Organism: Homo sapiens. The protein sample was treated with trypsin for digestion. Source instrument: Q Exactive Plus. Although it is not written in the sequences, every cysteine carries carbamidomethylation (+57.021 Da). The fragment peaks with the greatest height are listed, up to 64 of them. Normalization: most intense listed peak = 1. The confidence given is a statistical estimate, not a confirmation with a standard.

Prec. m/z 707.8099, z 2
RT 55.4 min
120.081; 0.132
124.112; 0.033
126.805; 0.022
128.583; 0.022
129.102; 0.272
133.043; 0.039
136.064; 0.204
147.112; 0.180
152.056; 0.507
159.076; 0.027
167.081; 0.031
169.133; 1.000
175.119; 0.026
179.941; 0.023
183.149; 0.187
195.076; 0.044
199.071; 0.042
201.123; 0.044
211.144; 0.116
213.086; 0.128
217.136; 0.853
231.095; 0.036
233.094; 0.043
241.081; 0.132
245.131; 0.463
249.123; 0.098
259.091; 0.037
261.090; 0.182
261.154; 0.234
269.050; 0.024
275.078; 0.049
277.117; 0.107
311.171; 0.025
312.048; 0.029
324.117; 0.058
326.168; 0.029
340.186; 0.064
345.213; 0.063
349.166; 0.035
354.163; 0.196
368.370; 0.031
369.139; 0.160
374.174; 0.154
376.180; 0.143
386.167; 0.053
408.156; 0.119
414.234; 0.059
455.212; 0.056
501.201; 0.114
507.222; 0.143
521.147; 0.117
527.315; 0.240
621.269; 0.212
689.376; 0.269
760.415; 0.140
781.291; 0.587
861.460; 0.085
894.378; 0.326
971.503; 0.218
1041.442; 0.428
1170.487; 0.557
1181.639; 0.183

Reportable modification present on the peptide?
No modifications to list.

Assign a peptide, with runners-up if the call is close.
LMEFLCNMDNK - 99%

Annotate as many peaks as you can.
immonium F = 120.08; y1-H2O = 129.10; immonium C(cam) = 133.04; y1 = 147.11; a2 = 217.14; internal ME-CO = 233.09; b2 = 245.13; internal EF-CO = 249.12; internal ME = 261.09; y2 = 261.15; internal CN = 275.08; internal EF = 277.12; b3 = 374.17; y3 = 376.18; internal MEF = 408.16; y4 = 507.22; internal CNMD = 521.15; y5 = 621.27; y6 = 781.29; y7 = 894.38; y8 = 1041.44; y9 = 1170.49